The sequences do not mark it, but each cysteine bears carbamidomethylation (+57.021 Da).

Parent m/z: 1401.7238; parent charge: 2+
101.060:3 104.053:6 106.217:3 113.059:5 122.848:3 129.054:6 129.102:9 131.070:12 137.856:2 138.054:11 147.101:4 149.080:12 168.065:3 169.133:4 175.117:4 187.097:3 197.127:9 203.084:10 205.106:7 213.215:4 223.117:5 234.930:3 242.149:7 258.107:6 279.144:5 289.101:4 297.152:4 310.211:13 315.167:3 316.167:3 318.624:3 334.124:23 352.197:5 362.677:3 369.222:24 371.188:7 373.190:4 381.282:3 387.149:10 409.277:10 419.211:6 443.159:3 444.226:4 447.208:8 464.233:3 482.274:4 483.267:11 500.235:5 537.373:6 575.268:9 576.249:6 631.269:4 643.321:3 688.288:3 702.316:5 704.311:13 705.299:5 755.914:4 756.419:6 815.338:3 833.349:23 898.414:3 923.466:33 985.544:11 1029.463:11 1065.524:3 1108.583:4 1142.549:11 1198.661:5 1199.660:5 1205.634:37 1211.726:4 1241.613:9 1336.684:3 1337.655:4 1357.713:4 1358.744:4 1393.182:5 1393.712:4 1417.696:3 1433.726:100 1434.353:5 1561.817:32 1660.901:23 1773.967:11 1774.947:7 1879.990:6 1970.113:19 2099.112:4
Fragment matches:
175.12,y1
369.22,y3
483.27,y4
923.47,y8
1108.58,y10
1205.63,y11
1336.68,y12
1433.73,y13
1561.82,y14
1660.90,y15
1773.97,y16
1970.11,y18
985.54,y18++
2099.11,y19
203.08,b2
334.12,b3
447.21,b4
575.27,b5
704.31,b6
833.35,b7
1029.46,b9
1142.55,b10
1241.61,b11
1879.99,b17
352.20,y3-NH3
815.34,b7-H2O
419.21,a4
169.13,PV-CO internal
197.13,PV internal
242.15,LQ internal
258.11,QE internal
310.21,PVI internal
316.17,AML internal
373.19,MLQ internal
387.15,QEE internal
409.28,PVIV internal
444.23,AMLQ internal
500.24,LQEE internal
537.37,PVIVK internal
104.05,imm M
Peptide call: MAMLQEEPVIVKPMPGKPNTQNPPR (0.99)
Mods: none | Molecular formula: C122H204N34O35S3 | Precursor error: -2.1 ppm | Share of listed intensity explained: 70% | Backbone bonds with an ion: 17 of 24 | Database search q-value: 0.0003 | Precursor neutral mass: 2801.433 Da

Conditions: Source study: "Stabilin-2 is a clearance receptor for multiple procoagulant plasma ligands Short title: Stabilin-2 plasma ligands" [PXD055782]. The sample is from Homo sapiens. Protein cleavage by trypsin. The fragmentation method was HCD, and the measurements were made on Q Exactive.